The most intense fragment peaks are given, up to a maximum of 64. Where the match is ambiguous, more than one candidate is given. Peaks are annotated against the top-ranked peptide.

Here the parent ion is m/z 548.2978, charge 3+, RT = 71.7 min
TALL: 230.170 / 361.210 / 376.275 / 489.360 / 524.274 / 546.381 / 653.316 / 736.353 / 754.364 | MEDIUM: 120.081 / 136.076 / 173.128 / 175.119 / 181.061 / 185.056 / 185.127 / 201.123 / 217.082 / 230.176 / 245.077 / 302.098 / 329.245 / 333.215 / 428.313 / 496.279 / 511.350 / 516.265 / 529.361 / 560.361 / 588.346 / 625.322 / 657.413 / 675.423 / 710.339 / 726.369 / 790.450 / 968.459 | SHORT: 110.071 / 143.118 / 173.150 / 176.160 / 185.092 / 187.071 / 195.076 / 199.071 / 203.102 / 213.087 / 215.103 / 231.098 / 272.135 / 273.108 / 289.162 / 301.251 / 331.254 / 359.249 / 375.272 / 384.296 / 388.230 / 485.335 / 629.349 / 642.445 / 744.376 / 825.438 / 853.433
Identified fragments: {"376.275": "y_1", "489.360": "y_2", "546.381": "y_3", "675.423": "y_4", "790.450": "y_5", "361.210": "b_1", "524.274": "b_2", "653.316": "b_3", "754.364": "b_4", "853.433": "b_5", "968.459": "b_6", "359.249": "y_1-NH3", "657.413": "y_4-H2O", "736.353": "b_4-H2O", "333.215": "a_1", "496.279": "a_2", "625.322": "a_3", "726.369": "a_4", "825.438": "a_5", "173.128": "internal TV-CO", "187.071": "internal EG", "201.123": "internal TV", "203.102": "internal ET-CO", "213.087": "internal ET-H2O", "215.103": "internal VD", "217.082": "internal DE-CO", "231.098": "internal ET", "245.077": "internal DE", "302.098": "internal DEG", "136.076": "imm Y", "230.170": "intact tag"}
Match: [TMT6plex]-MYETVDEGLK[TMT6plex] [0.99]
Molecular formula: C67[13C]8H121N13[15N]2O23S
Monoisotopic mass: 1641.8690 Da
Mass error: +1.6 ppm
Cleavages seen: 9 of 9
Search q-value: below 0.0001
Protein: Protein O-glucosyltransferase 3 (POGLUT3, Q7Z4H8)
Position in protein: 106-115
Organism: Homo sapiens
Neutral mass: 1641.872 Da
Residues whose order the peaks leave open: none

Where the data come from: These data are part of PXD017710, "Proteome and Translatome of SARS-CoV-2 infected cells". This one is from Homo sapiens. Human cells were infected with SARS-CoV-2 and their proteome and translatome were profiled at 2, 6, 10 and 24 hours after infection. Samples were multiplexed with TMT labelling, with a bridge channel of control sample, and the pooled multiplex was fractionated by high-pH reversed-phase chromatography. Recorded for this sample: run type: fraction series; material: cells; fraction: 2. Protease for the digest: trypsin. For these measurements the instrument was Q Exactive HF and fragmentation was done by HCD.